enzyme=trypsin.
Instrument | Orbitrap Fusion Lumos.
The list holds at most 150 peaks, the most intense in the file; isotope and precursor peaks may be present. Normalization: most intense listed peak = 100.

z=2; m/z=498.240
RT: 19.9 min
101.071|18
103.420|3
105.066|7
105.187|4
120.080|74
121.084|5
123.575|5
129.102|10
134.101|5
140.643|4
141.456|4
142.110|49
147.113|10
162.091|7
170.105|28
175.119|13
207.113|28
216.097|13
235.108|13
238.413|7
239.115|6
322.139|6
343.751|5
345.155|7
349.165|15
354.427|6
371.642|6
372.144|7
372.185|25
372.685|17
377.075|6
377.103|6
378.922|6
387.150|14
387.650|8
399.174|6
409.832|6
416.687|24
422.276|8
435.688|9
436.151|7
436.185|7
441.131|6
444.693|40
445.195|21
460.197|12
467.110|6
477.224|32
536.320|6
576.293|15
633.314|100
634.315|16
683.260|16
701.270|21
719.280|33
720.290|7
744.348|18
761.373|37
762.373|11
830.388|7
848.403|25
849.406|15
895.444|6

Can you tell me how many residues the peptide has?
8 residues.

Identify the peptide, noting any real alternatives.
1. FSQGVQC(pam)R - 90%

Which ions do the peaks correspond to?
633.31: y5, 120.08: F immonium, 761.37: y6, 477.22: y3, 207.11: a2, 372.19: internal-SQGV, 848.40: y7, 744.35: y6-NH3, 101.07: Q immonium, 634.32: y5 13C, 849.41: y7 13C, 576.29: y4, 349.17: y2, 235.11: b2, 216.10: internal-SQ, 175.12: y1, 460.20: y3-NH3, 762.37: y6 13C, 830.39: y7-H2O, 345.16: b3-H2O, 121.08: F immonium 13C

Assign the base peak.
The peak at m/z 633.314 comes from y5, that is, the last 5 residues (GVQCR), charge 1+.

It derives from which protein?
T9SS C-terminal target domain-containing protein (Fjoh_0983, A5FL97), residues 244 to 251.